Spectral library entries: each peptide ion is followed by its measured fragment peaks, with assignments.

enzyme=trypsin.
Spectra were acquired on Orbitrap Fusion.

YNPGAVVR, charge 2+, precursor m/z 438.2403
102.055	2	?
129.102	4	?
136.075	47	imm. Y
147.044	3	?
155.081	4	PG internal
167.045	1	?
175.119	7	y1
191.081	3	?
226.118	3	PGA internal
233.092	26	?
250.118	6	a2
257.161	1	y2-NH3
261.087	16	b2-NH3
274.187	4	y2
278.113	20	b2
297.192	2	?
299.687	71	y6²⁺
325.187	4	PGAV internal
339.682	10	?
358.140	1	b3-NH3
373.256	4	y3
399.210	1	?
415.161	1	b4-NH3
424.256	2	PGAVV internal
428.732	1	?
429.727	3	precursor-NH3²⁺
444.293	7	y4
446.272	1	?
501.314	26	y5
581.340	3	y6-NH3
598.366	100	y6
634.349	1	?
712.410	3	y7
723.377	3	?
Conf.: 99%

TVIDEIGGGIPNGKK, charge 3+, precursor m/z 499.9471
128.107	3	?
129.102	15	y1-H2O
130.086	3	y1-NH3
136.075	10	?
143.118	4	?
147.113	7	y1
173.128	100	a2
173.450	6	?
175.119	3	?
183.112	3	b2-H2O
185.165	5	VI-CO internal
194.081	4	?
201.123	32	b2
213.160	6	VI internal
215.139	4	?
229.118	18	ID internal
244.166	3	?
245.077	10	DE internal
246.181	5	?
255.171	6	?
272.166	10	y5²⁺
326.244	6	?
332.231	4	y3
354.239	3	?
357.699	3	?
358.161	34	IDE internal
380.193	3	?
397.220	8	PNGK internal
414.240	4	y9²⁺
443.251	4	?
470.783	10	y10²⁺
471.248	3	IDEI internal
513.320	3	?
525.315	4	?
526.299	12	y5-NH3
527.289	33	?
530.306	3	?
535.303	11	y11²⁺
538.310	3	?
540.268	4	b5-H2O
543.325	64	y5
556.319	7	?
558.276	5	b5
576.823	8	?
592.817	20	y12²⁺
632.337	4	?
637.339	4	?
640.354	3	y13-H2O²⁺
640.851	7	y13-NH3²⁺
642.310	5	?
649.361	75	y13²⁺
698.892	4	y14²⁺
713.431	6	y7
727.432	4	?
738.820	6	?
770.451	16	y8
777.458	4	?
824.410	4	b9-H2O
827.472	72	y9
842.427	3	b9
847.439	5	?
940.553	13	y10
1069.597	4	y11
1184.624	4	y12
Conf.: 99%

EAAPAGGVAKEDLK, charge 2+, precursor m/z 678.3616
129.102	10	y1-H2O
130.086	3	y1-NH3
141.101	3	AP-CO internal
147.112	11	y1
169.097	7	AP internal
173.091	4	a2
173.128	4	?
173.452	6	?
183.076	5	b2-H2O
201.086	14	b2
226.118	7	PAG internal
242.185	2	y2-H2O
254.113	6	b3-H2O
260.196	37	y2
272.123	10	b3
298.139	2	?
351.165	4	b4-H2O
375.220	3	y3
377.981	2	?
382.208	3	PAGGV internal
451.882	2	?
453.247	3	PAGGVA internal
458.760	3	y9²⁺
482.424	2	?
494.278	7	y10²⁺
504.269	3	y4
533.800	4	y11-H2O²⁺
534.300	5	?
536.236	2	?
542.804	100	y11²⁺
557.289	2	?
578.322	32	y12²⁺
581.345	4	?
614.345	3	y5-H2O
625.770	7	?
632.362	5	y5
635.312	2	b8-H2O
653.325	2	b8
669.357	32	precursor-H2O²⁺
703.398	9	y6
745.384	7	?
802.470	2	y7
825.409	19	?
858.439	2	?
859.486	4	y8
896.438	3	?
916.509	22	y9
917.943	2	?
927.471	3	?
938.494	4	?
987.547	13	y10
1078.519	5	b12-H2O
1084.598	39	y11
1096.528	10	b12
1155.633	3	y12
Conf.: 99%